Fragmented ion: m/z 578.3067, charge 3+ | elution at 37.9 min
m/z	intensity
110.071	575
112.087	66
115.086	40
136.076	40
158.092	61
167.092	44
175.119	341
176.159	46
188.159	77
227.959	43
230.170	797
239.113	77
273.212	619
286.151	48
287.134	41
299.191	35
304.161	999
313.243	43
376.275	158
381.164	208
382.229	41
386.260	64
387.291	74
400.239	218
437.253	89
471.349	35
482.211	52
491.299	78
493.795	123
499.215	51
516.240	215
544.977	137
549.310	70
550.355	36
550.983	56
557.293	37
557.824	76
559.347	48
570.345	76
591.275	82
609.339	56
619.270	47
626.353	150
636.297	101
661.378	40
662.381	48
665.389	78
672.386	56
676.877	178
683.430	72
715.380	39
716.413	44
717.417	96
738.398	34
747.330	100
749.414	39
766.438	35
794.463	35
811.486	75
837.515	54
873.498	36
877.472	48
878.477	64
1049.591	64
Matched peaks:
Imm-H	110.071
Imm-R-NH3	112.087
y1-NH3	158.092
y1	175.119
tag ion	230.170
internal-TH	239.113
y2-H2O	286.151
y2-NH3	287.134
y2	304.161
b1	381.164
y5²⁺	437.253
internal-LK[TMT6plex]	471.349
b2	482.211
y6²⁺	493.795
y4-NH3	499.215
y4	516.240
y7-NH3²⁺	549.310
y7²⁺	557.824
internal-K[TMT6plex]PD	570.345
a3	591.275
b6²⁺	609.339
b3	619.270
y8²⁺	626.353
y9²⁺	676.877
internal-LK[TMT6plex]PD	683.430
b8²⁺	715.380
b4	747.330
y5	873.498
Best hit: [TMT6plex]-C[Trioxidation]THQLK[TMT6plex]PDER
Confidence: fairly confident
Mods: a TMT 6/10/11-plex tag on the N-terminus, trioxidation on C1 and a TMT 6/10/11-plex tag on K6
Elemental formula: C66[13C]8H123N19[15N]2O24S
Calculated monoisotopic mass: 1731.8980 Da
Precursor mass error: +0.2 ppm
Share of listed intensity explained: 63%
Bonds covered: 8 of 9
Source protein: Myosin-2 essential light chain (Mlc-c, P54357)
Position in protein: 51-60
Organism: Drosophila melanogaster
Measured neutral mass: 1731.898 Da
Order not shown by the fragments: P7-D8

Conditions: organism=Drosophila melanogaster. Sample conditions: material: embryos; time: 18-24 h after egg laying; extract: anti-HA immunoprecipitation; mixed conditions: BRWD3-HA IP and Oregon-R control IP, 3 replicates each. The proteins had been digested by trypsin. These are HCD spectra acquired on Orbitrap Fusion.